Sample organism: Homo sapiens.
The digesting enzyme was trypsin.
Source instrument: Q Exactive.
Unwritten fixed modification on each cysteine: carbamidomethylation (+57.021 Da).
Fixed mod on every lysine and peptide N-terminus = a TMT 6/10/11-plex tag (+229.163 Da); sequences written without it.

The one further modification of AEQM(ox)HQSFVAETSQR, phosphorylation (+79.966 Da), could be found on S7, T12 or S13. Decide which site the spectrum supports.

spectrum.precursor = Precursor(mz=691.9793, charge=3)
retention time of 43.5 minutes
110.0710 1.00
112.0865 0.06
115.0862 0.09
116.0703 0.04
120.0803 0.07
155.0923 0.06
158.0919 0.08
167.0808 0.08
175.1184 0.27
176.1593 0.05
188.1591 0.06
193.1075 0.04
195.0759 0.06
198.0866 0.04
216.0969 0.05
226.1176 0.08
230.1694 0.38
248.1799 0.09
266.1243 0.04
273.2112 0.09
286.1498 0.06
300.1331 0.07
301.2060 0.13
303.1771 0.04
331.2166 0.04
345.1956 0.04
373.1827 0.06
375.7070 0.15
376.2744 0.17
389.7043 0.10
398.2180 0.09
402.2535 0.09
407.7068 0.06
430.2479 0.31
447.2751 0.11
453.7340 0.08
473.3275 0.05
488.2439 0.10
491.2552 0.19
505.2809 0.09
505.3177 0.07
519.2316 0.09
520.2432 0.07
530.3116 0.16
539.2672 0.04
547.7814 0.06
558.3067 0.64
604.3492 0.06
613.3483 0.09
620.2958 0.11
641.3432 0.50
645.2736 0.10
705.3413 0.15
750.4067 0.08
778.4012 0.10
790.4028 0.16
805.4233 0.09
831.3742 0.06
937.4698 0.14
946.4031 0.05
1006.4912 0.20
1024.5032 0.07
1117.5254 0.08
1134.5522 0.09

The ion evidence from y_4 at 491.2552, y_7 at 790.4028 and y_8 at 937.4698 matches a modified S7 and not a modification on T12. The ions y_4 at 491.2552, y_7 at 790.4028 and y_8 at 937.4698 fit S7 and not S13. The peptide is AEQM(ox)HQS(ph)FVAETSQR; the site is S7.

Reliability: very high
Peaks accounted for: 110.0710: imm. H, 558.3067: b_3, 641.3432: b_4-CH4SO, 230.1694: cleaved tag, 430.2479: b_2, 175.1184: y_1, 1006.4912: y_9-H3PO4, 491.2552: y_4, 530.3116: a_3, 790.4028: y_7, 705.3413: b_4, 937.4698: y_8, 301.2060: b_1, 620.2958: y_5, 778.4012: b_5-CH4SO, 402.2535: a_2, 1134.5522: y_10-H3PO4, 273.2112: a_1, 158.0919: y_1-NH3, 520.2432: b_7-H3PO4++, 120.0803: imm. F, 286.1498: y_2-NH3, 373.1827: y_3-NH3, 112.0865: imm. R-NH3, 216.0969: internal SQ, 266.1243: internal HQ, 303.1771: y_2, 198.0866: internal SQ-H2O